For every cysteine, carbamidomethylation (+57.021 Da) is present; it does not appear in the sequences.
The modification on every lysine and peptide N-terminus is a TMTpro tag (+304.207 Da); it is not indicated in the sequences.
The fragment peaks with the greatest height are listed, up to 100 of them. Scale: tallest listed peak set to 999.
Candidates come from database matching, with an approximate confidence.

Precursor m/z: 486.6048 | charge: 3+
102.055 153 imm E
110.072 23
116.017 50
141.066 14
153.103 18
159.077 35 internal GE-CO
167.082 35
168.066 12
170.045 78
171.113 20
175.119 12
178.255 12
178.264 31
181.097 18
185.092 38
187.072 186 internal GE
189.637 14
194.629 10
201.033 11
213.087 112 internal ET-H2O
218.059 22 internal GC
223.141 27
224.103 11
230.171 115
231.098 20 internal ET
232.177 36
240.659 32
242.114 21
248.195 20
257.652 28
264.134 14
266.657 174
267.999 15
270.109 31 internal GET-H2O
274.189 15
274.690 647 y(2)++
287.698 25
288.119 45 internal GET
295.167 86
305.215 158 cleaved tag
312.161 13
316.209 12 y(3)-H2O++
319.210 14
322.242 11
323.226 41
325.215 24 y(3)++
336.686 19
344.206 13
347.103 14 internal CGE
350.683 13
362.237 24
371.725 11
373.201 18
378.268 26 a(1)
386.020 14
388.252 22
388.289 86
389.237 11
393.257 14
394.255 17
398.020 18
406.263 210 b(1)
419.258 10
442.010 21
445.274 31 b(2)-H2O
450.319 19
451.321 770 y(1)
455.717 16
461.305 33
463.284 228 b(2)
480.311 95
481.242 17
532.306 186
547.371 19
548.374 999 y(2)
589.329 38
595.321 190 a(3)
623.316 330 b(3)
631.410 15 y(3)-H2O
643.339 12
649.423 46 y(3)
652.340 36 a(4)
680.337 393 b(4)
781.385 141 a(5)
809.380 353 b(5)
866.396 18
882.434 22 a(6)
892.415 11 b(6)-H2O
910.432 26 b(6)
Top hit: TGCGETPK
Assignment confidence: 0.99
Modified residues: only the fixed ones
Molecular formula: C49[13C]14H106N12[15N]4O20S
Matched intensity: 74%
Bond coverage: 7 of 7
Protein match: Sarcalumenin (Srl, Q7TQ48)
Neutral mass: 1456.793 Da
Order not shown by the fragments: none

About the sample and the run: Organism of origin: Mus musculus. The sample: material: heart. The digestion used trypsin. Mass spectrometer: Orbitrap Fusion Lumos. Fragmentation method: HCD.